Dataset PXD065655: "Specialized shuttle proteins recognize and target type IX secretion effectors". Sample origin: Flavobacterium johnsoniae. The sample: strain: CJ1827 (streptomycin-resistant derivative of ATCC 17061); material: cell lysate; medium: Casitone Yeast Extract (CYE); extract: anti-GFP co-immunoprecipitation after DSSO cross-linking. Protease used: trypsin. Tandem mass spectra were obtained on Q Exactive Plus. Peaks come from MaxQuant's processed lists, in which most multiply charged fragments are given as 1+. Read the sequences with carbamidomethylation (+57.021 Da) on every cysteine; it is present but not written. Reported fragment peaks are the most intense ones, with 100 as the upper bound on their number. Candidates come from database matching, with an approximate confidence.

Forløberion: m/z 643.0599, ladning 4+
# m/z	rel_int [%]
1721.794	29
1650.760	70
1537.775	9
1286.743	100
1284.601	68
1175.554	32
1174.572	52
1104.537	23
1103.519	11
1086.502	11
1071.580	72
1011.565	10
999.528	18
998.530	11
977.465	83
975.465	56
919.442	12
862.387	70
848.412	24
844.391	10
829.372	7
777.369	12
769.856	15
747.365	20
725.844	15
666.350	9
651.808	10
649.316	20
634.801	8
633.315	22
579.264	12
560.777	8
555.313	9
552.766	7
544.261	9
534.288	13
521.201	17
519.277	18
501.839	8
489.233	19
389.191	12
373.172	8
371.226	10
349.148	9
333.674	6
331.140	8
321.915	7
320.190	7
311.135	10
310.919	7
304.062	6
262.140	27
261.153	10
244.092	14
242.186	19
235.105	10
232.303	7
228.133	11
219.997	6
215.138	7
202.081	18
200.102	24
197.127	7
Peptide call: LKEYDQAANSFQAQIDNNKEDK (prob. 0.99)
Explained intensity: 55%
Bond coverage: 17 of 21
Residues the ladder does not order: L1-K2, N9-S10, K19-E20, D21-K22
Interpreted peaks:
mz,ion
200.102,int QA
202.081,int NS
235.105,int SF
242.186,b2+
244.092,int DQ
262.140,y2+
331.140,int NSF-H2O
349.148,int NSF
371.226,b3+
373.172,y3-H2O+
389.191,b6++
519.277,y4+
534.288,b4+
560.777,b10++
579.264,y10-NH3++
633.315,y5+
649.316,b5+
651.808,y11++
747.365,y6+
777.369,b6+
844.391,y7-H2O+
848.412,b7+
862.387,y7+
919.442,b8+
975.465,y8+
1086.502,y9-NH3+
1103.519,y9+
1174.572,y10+
1284.601,y11-H2O+
1650.760,y14+
1721.794,y15+